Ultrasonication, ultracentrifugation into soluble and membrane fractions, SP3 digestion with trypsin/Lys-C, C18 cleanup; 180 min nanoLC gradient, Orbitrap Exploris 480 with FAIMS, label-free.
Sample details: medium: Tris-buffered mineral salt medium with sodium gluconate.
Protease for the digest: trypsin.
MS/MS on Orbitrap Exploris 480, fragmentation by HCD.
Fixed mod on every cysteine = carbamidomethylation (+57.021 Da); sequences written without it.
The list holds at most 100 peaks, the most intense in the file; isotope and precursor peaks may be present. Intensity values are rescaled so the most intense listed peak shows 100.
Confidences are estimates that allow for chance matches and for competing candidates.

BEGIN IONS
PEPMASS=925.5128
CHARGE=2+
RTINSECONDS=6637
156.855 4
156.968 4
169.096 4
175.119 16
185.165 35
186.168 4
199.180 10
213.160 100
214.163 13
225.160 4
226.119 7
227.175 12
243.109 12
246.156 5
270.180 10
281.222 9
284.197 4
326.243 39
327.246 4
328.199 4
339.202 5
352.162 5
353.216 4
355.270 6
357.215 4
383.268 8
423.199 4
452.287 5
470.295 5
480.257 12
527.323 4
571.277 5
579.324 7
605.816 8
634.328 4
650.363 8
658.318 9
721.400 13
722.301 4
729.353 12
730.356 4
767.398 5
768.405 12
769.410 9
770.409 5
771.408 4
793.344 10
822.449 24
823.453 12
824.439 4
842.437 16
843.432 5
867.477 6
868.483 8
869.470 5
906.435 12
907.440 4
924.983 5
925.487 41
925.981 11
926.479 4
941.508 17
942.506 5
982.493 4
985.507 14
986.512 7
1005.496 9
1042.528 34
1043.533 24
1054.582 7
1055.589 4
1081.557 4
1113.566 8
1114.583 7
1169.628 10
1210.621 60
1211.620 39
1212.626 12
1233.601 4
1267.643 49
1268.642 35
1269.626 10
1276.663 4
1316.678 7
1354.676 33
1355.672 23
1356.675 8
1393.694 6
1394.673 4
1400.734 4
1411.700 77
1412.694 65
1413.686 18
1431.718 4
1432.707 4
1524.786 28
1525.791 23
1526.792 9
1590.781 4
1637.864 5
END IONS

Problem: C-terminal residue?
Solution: That is arginine (R).

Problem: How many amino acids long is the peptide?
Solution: The peptide has 19 residues.

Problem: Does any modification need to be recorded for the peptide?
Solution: Negative.

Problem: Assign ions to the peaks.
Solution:
y1	175.119
y2	246.156
y4	480.257
y5	579.324
y6	650.363
y7	721.400
y8	822.449
y9	985.507
y10	1042.528
y11	1113.566
y12	1210.621
y12++	605.816
y13	1267.643
y13++	634.328
y14	1354.676
y15	1411.700
y16	1524.786
y17	1637.864
b2	213.160
b3	326.243
y15-H2O	1393.694
y15-NH3	1394.673
a2	185.165
int. PA	169.096
int. LI-CO	199.180
int. GPA	226.119
int. LI	227.175
int. ILG	284.197
a2 13C	186.168
b2 13C	214.163
b3 13C	327.246
y8 13C	823.453
y9 13C	986.512
y10 13C	1043.533
y12 13C	1211.620
y12 13C2	1212.626
y13 13C	1268.642
y14 13C	1355.672
y14 13C2	1356.675
y15 13C	1412.694
y15 13C2	1413.686
y16 13C	1525.791
y16 13C2	1526.792

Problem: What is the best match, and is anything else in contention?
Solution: VLILGSGPAGYTAAVYAAR
Probability: 0.99
Not ruled out: none found

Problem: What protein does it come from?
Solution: Thioredoxin reductase (trxB, Q1LQK6), residues 8 to 26.

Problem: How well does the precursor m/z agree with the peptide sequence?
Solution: The expected m/z is 925.5122, making the error +0.7 ppm.

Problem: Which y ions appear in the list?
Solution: y1, y2, y4, y5, y6, y7, y8, y9, y10, y11, y12, y13, y14, y15, y16 and y17.